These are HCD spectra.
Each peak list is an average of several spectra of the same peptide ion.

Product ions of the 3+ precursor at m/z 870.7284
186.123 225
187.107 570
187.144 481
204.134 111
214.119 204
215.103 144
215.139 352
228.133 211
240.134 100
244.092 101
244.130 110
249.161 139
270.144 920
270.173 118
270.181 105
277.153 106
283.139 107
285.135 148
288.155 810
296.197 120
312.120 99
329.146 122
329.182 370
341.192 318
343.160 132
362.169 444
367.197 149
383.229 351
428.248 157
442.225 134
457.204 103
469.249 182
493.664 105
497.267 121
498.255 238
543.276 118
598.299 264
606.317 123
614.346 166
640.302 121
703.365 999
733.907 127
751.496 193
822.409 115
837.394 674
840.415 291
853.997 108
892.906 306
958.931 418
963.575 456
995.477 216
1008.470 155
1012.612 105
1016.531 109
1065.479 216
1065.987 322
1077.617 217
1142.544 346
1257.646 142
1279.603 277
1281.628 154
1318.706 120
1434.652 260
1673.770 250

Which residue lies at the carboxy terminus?
Residue: lysine (K).

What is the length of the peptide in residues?
Its length is 22 residues.

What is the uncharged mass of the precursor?
In daltons, 2609.163, from (m/z − 1.00728) × 3.

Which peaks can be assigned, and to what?
204.134: y2 +GK
341.192: y3 +H
469.249: y4 +Q
606.317: y5 +H
703.365: y6 +P
840.415: y7 +H
1434.652: y11
1673.770: y14 +PAA
837.394: y14^2+
958.931: y16^2+ +DQ
1008.470: y17^2+ +V
1065.479: y18^2+ +N
187.107: b2 +SV
186.123: y2-H2O
892.906: y15-NH3^2+
270.144: b3-H3PO4
383.229: b4-H3PO4
497.267: b5-H3PO4
214.119: internal-NV
215.103: internal-VD
228.133: internal-LN
240.134: internal-PAA
244.092: internal-DQ
244.130: internal-AAT
285.135: internal-FH
329.146: internal-NVD
343.160: internal-VDQ
442.225: internal-LNVD
457.204: internal-NVDQ
1065.987: y18^2+ isotope

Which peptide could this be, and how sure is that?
{"SVT[Phospho]LNVDQPAATC[Carbamidomethyl]WFHPHQHGK": "good, 90%", "S[Phospho]VTLNVDQPAATC[Carbamidomethyl]WFHPHQHGK": "speculative, 10%"}
The peaks do not settle the modification site.

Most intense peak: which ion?
The signal at m/z 703.365 corresponds to y6, namely the last 6 residues (PHQHGK), charge 1+.

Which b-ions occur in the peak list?
b2.